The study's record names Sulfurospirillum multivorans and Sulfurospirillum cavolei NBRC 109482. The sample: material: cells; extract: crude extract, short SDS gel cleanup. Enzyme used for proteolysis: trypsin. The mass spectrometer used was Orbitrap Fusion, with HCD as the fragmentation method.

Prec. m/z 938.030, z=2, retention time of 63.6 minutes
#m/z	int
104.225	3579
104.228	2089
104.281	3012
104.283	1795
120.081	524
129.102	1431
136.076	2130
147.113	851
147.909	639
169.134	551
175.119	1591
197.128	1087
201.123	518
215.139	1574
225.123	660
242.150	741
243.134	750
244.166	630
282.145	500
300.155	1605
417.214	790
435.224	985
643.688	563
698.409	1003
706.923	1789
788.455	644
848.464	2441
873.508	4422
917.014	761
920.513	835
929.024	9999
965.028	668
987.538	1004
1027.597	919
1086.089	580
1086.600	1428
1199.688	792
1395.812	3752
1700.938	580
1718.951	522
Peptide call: EIGYPVLVRPSYVLGGR, 90%
Formula: C87H139N23O23 | Calculated monoisotopic mass: 1874.0414 Da | Intensity explained: 66% | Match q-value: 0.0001 | Protein: Carbamoyl phosphate synthase large chain (carB, A0AA86E1A4) | Protein's organism: Sulfurospirillum multivorans | Order taken from the database: P5-R9, P10-G16
Fragment ions: 175.119 y(1) | 848.464 y(8) | 706.923 y(13)^2 | 788.455 y(14)^2 | 873.508 y(16)^2 | 243.134 b(2) | 300.155 b(3) | 1027.597 b(9) | 1700.938 b(16) | 987.538 y(9)-NH3 | 1086.600 y(10)-NH3 | 1199.688 y(11)-NH3 | 1395.812 y(13)-NH3 | 698.409 y(13)-NH3^2 | 225.123 b(2)-H2O | 282.145 b(3)-H2O | 215.139 a(2) | 929.024 p-H2O^2 | 169.134 int PV-CO | 197.128 int PV | 417.214 int GYPV | 136.076 Y immonium